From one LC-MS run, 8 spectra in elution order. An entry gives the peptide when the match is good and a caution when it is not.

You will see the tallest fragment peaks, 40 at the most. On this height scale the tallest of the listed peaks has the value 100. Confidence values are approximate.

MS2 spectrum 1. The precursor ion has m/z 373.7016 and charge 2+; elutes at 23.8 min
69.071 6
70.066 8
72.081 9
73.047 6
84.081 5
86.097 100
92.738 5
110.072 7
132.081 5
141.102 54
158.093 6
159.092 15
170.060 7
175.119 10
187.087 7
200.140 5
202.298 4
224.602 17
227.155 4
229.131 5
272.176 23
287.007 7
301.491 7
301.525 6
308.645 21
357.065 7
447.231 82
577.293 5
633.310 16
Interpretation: IWGGSAR
Assignment confidence: 65%
Peak annotations: 175.119 = y1 | 447.231 = y5 | 633.310 = y6 | 158.093 = y1-NH3 | 229.131 = y2-NH3 | 308.645 = y6-NH3++ | 272.176 = a2 | 86.097 = imm. L/I | 159.092 = imm. W

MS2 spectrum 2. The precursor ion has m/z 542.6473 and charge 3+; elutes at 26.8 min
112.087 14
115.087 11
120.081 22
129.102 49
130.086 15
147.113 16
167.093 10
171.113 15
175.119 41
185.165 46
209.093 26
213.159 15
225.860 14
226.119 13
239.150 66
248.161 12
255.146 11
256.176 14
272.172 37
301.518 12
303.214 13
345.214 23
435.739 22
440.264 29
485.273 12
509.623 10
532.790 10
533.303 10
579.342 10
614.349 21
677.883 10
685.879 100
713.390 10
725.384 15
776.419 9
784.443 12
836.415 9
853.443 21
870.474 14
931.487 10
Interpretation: unassigned

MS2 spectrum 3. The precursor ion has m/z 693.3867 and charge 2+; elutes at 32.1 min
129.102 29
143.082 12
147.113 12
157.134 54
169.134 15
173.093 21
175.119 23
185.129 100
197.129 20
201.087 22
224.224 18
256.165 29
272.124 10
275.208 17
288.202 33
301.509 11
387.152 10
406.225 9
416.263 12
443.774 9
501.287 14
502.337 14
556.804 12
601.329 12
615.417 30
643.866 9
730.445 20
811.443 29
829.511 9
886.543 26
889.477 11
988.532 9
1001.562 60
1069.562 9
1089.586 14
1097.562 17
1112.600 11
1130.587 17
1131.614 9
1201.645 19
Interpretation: no confident match

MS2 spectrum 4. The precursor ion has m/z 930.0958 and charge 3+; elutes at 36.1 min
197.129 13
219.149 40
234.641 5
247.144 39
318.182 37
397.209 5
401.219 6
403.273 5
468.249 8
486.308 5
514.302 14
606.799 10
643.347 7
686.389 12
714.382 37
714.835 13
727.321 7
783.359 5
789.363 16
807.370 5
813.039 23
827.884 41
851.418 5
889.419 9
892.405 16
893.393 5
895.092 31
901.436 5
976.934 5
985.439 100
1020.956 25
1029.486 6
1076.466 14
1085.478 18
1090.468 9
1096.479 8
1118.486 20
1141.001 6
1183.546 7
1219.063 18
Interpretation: not identified

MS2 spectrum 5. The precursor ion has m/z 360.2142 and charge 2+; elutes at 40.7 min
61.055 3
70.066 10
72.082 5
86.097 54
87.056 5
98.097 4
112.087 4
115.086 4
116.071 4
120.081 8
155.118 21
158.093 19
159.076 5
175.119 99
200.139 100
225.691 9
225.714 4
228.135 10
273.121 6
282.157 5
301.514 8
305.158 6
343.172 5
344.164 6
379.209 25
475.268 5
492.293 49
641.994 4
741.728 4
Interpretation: none found

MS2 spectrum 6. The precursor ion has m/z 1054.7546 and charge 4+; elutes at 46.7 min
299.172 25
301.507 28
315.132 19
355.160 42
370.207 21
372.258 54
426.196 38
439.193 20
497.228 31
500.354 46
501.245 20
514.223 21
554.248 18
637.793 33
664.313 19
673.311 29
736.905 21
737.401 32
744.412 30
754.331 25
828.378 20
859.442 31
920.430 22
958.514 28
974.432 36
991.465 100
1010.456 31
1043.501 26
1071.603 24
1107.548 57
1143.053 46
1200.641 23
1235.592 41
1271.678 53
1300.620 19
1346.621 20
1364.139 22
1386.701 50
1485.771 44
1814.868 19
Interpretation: no confident match

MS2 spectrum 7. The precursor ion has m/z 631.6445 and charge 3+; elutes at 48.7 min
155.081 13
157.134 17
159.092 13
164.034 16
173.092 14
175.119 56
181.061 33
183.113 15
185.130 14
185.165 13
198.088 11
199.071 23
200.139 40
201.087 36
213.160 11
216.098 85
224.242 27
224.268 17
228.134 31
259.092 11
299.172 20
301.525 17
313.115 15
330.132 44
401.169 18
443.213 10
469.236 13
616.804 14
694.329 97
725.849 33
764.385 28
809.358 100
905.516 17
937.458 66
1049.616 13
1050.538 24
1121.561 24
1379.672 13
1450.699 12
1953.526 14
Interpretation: no peptide assigned

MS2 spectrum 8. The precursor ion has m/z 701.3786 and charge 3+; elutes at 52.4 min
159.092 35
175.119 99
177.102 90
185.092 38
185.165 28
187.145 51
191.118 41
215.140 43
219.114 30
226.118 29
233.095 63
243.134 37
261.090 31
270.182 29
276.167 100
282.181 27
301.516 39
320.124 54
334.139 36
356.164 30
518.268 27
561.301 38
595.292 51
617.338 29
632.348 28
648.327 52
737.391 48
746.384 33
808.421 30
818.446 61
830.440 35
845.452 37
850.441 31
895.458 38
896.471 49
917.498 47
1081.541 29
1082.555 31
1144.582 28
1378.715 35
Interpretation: not identified

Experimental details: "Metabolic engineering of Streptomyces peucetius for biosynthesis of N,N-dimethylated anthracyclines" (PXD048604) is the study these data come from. The sample material stems from Streptomyces peucetius subsp. caesius. Proteins were subjected to digestion with trypsin. Instrument used: Q Exactive HF. Fragmentation used: HCD.